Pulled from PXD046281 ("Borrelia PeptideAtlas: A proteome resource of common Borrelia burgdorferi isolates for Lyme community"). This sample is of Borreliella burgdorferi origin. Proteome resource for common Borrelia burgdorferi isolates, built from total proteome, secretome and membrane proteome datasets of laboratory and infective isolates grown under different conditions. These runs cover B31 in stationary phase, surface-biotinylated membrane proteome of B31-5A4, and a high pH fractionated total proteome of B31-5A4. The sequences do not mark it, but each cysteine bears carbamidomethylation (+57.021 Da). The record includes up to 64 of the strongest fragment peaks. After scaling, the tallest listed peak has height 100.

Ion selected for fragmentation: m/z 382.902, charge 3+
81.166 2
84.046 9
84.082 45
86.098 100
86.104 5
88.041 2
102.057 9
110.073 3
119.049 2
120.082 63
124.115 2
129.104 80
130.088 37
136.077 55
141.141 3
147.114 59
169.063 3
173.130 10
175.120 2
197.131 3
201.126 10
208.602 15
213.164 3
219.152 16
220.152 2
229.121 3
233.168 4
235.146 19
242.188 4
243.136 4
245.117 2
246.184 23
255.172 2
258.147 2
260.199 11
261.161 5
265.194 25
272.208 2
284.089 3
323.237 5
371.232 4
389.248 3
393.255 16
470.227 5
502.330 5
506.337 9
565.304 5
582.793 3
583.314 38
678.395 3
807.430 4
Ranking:
#1 IELIFRN(deam)LK - very strong
Modifications: deamidation on N7
Cleavages seen: 4 of 8
Measured neutral mass: 1145.684 Da
Ion assignments: 84.046 = immonium E-H2O | 84.082 = immonium K-NH3 | 86.098 = immonium L/I | 102.057 = immonium E | 120.082 = immonium F | 129.104 = y1-H2O+ | 130.088 = y1-NH3+ | 147.114 = y1+ | 242.188 = y2-H2O+ | 243.136 = b2+ | 260.199 = y2+ | 678.395 = y5+